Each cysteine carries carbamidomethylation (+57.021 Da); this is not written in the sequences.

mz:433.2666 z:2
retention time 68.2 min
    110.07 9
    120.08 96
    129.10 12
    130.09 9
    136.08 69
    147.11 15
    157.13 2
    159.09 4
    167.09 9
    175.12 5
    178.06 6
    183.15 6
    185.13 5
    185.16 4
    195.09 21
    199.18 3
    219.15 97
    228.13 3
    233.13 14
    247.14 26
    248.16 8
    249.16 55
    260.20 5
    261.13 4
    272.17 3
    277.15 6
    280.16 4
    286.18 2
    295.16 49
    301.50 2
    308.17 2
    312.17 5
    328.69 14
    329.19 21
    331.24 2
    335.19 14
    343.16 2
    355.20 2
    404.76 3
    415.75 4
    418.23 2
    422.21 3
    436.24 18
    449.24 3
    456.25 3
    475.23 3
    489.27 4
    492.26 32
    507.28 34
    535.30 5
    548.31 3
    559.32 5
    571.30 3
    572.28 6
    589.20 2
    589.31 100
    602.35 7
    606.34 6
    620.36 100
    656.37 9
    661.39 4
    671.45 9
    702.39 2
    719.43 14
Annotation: 147.11 -> y1 +K, 260.20 -> y2 +L, 331.24 -> y3 +A, 671.45 -> y6 +LNL, 404.76 -> y7²⁺ +H, 195.09 -> b2 +GH, 308.17 -> b3 +L, 422.21 -> b4 +N, 535.30 -> b5 +L, 606.34 -> b6 +A, 129.10 -> y1-H2O, 130.09 -> y1-NH3, 589.31 -> b6-NH3, 295.16 -> b6-NH3²⁺, 167.09 -> a2, 110.07 -> imm(H)
Peptide call: GHLNLALK
How sure: 99%
Other contenders: none
Chemical formula: C39H68N12O10; Calculated monoisotopic mass: 864.5181 Da; Error: +0.6 ppm; Intensity explained: 26%; Bond coverage: 7 of 7; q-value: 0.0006; Precursor neutral mass: 864.519 Da; Residues the ladder does not order: none

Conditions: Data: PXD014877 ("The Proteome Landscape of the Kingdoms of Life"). The sample: organism: Gallus gallus; fraction: high-pH fraction 7. Enzymatic digestion was performed using trypsin. Fragmentation was carried out by HCD, with Q Exactive as the instrument.